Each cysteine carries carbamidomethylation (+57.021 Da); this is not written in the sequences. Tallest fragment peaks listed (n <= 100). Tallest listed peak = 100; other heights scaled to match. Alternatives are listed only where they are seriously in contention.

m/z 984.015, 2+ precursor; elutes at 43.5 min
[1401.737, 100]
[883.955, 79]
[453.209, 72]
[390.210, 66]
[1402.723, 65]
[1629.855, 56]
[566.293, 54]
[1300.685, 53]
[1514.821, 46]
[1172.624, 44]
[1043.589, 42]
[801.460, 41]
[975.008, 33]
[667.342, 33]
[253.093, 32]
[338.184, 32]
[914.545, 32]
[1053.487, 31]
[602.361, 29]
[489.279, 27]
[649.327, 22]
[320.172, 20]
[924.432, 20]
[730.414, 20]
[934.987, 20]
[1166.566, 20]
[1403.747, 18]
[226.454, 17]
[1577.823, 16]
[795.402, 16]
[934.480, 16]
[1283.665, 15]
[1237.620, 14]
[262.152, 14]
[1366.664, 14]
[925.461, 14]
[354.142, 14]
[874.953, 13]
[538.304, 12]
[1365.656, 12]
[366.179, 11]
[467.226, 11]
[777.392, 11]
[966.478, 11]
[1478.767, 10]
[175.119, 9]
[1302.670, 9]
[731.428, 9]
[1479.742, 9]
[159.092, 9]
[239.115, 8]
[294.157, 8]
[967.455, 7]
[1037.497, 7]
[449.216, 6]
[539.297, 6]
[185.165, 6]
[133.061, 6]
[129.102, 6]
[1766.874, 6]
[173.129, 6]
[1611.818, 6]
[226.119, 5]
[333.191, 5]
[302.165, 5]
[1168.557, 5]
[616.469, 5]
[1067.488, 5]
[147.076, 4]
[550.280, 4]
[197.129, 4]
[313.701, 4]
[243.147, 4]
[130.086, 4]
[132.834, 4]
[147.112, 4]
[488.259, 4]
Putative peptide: VTHDLTQEEIAQLVGASR, 99%
PTMs: none | Formula: C83H139N25O30 | Intensity explained: 82%
Peak labels: 175.119 is y1, 262.152 is y2, 333.191 is y3, 390.210 is y4, 489.279 is y5, 602.361 is y6, 730.414 is y7, 801.460 is y8, 914.545 is y9, 1043.589 is y10, 1172.624 is y11, 1300.685 is y12, 1401.737 is y13, 1514.821 is y14, 1629.855 is y15, 883.955 is y16(2+), 934.480 is y17(2+), 338.184 is b3, 453.209 is b4, 566.293 is b5, 667.342 is b6, 795.402 is b7, 924.432 is b8, 1053.487 is b9, 1166.566 is b10, 1237.620 is b11, 1365.656 is b12, 1478.767 is b13, 1577.823 is b14, 1283.665 is y12-NH3, 1611.818 is y15-H2O, 874.953 is y16-H2O(2+), 925.461 is y17-H2O(2+), 320.172 is b3-H2O, 649.327 is b6-H2O, 777.392 is b7-H2O, 173.129 is a2, 975.008 is precursor-H2O(2+), 239.115 is int(TH), 253.093 is int(HD), 354.142 is int(THD), 366.179 is int(HDL), 467.226 is int(THDL), 934.987 is y17(2+) iso1, 1366.664 is b12 iso1

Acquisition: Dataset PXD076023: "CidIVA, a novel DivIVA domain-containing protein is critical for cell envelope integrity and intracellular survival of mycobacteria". FLAG immunoprecipitation from cell lysates; reduction with TCEP, alkylation with iodoacetamide, trypsin digestion 16 h at 37 °C, C18 cleanup; LC-MS/MS on Orbitrap, Proteome Discoverer results. Sample details: organism: Mycobacterium smegmatis; material: cell lysate immunoprecipitate; treatment: anti-FLAG pull-down; time: 12 h growth. The peptides come from proteins digested with trypsin. Measured on orbitrap (HCD).